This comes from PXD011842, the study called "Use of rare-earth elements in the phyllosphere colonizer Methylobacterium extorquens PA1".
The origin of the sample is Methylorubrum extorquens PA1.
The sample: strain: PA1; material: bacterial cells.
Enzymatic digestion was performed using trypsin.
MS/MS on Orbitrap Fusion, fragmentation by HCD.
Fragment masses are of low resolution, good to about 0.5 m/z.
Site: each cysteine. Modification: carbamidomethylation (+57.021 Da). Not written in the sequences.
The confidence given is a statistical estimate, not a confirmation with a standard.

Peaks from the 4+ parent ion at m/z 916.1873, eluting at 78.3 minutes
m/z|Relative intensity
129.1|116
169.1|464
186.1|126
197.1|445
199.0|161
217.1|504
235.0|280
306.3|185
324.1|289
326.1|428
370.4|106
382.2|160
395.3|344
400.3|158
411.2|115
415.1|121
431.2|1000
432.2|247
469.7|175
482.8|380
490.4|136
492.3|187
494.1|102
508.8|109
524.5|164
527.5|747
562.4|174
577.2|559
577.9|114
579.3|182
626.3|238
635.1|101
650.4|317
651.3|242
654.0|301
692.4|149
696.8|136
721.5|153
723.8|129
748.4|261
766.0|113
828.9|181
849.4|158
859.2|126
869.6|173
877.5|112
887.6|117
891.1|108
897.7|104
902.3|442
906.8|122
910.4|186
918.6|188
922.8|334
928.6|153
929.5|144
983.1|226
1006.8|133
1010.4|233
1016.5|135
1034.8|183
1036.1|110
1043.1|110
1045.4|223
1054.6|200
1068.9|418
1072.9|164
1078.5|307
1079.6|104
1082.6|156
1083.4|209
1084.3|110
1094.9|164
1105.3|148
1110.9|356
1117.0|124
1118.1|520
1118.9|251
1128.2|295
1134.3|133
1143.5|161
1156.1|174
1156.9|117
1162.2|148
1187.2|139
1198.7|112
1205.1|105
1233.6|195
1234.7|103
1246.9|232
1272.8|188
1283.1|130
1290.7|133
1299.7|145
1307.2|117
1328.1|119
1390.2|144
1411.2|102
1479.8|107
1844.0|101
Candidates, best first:
  SVHAIAAAQQSGLDVSEHYAGAFKDWYAAGEPVES, confident, 99%
Mods: none | Molecular formula: C163H237N43O54 | Monoisotopic mass: 3660.7121 Da | Error: +2.2 ppm | Matched intensity: 25% | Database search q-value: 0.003 | Precursor neutral mass: 3660.720 Da
Matched peaks: {"y2": 235.0, "y4": 431.2, "y24++": 1299.7, "b3": 324.1, "b4": 395.3, "b6": 579.3, "b7": 650.4, "b7++": 326.1, "b8": 721.5, "b9": 849.4, "b19++": 983.1, "b22++": 1082.6, "b23++": 1156.1, "b33+++": 1143.5, "y2-H2O": 217.1, "b2-H2O": 169.1, "y4 iso1": 432.2}